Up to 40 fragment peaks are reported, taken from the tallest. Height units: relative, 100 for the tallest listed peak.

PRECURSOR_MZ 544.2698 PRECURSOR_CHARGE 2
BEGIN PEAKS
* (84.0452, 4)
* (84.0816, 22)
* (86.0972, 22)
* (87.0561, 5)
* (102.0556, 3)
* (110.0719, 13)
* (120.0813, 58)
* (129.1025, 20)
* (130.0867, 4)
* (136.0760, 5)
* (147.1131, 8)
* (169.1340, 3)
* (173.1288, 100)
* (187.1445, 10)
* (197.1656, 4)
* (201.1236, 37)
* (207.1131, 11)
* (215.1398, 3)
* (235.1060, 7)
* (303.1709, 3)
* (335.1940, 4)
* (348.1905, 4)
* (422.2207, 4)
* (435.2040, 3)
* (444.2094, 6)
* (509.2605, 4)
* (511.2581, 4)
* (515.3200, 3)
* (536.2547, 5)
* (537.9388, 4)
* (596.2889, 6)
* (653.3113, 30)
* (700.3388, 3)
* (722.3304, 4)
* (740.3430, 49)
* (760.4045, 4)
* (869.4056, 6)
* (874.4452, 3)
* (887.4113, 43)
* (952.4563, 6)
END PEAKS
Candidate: SLFSGSSSSTK (99%)
Mods: none
Mass error: +5.3 ppm
Protein's organism: Homo sapiens
Measured neutral mass: 1086.525 Da
Peak labels: 84.0816: Imm-K-17, 86.0972: Imm-L/I, 120.0813: Imm-F, 129.1025: y1-18, 130.0867: y1-17, 147.1131: y1, 173.1288: a2, 201.1236: b2, 207.1131: int FS-28, 235.1060: int FS, 335.1940: y3, 348.1905: b3, 422.2207: y4, 435.2040: y9-18^2, 444.2094: y9^2, 509.2605: y5, 596.2889: y6, 653.3113: y7, 722.3304: y8-18, 740.3430: y8, 869.4056: y9-18, 887.4113: y9

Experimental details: The sample was obtained from Homo sapiens. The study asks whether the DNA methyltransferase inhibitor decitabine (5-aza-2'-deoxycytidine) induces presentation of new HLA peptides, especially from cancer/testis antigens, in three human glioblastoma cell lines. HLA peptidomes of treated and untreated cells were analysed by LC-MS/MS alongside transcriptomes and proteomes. Sample conditions: material: glioblastoma cell line cells. Ions fragmented via HCD.